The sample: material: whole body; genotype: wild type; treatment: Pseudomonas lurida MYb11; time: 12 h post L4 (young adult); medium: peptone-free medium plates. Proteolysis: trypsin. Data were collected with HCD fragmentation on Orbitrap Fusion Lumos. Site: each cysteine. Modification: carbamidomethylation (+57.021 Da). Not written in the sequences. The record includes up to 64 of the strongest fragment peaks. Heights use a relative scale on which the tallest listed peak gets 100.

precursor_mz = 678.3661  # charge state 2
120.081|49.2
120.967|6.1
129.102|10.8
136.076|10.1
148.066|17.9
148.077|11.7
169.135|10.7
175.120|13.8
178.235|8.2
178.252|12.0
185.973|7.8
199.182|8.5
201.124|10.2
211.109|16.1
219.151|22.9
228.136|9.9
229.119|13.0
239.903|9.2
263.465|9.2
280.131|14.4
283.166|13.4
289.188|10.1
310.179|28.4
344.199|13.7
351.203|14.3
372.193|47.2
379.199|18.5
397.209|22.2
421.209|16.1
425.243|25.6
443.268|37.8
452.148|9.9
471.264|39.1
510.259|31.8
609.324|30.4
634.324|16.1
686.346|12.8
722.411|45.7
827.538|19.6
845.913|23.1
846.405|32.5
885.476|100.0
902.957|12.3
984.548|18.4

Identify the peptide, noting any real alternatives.
* (-17.03)-QLFVYLVAEYK - 0.99

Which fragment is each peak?
y7 885.476 | imm F 120.081 | b3 372.193 | y6 722.411 | b4 471.264 | a4 443.268 | y4 510.259 | y5 609.324 | y2 310.179 | y8 984.548 | y3-H2O 421.209 | b5 634.324 | a3 344.199 | y1-H2O 129.102 | imm Y 136.076

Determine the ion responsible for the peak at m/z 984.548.
The peak at m/z 984.548 is assigned to y8, which represents the last 8 residues (VYLVAEYK), charge 1+.

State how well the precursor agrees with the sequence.
Error in ppm: +0.3 (calculated m/z 678.3659).